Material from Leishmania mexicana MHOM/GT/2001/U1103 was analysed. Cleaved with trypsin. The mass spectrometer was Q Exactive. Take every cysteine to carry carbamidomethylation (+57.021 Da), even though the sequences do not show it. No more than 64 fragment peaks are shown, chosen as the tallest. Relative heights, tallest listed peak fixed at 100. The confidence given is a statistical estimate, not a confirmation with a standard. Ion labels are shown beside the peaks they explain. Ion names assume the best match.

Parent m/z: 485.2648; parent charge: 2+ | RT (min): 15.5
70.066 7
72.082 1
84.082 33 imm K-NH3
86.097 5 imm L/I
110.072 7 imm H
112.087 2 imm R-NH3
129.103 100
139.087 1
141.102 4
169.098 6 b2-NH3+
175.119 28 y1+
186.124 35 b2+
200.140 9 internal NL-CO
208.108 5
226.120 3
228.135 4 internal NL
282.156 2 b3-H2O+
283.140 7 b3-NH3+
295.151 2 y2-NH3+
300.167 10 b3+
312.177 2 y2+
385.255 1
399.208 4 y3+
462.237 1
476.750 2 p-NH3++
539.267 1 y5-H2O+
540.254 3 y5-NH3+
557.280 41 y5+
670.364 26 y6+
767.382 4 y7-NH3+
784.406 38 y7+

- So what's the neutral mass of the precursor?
  968.515 Da; that is (m/z − 1.00728) times 2.

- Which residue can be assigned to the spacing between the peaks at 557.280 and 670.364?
  Taking the difference yields 113.084, in agreement with leucine or isoleucine (L/I), residue mass 113.084.

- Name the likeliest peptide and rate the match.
  GKNLASSHR
Assignment confidence: confident

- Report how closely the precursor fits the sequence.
  Compared with the calculated m/z (485.2649), the error amounts to -0.1 ppm.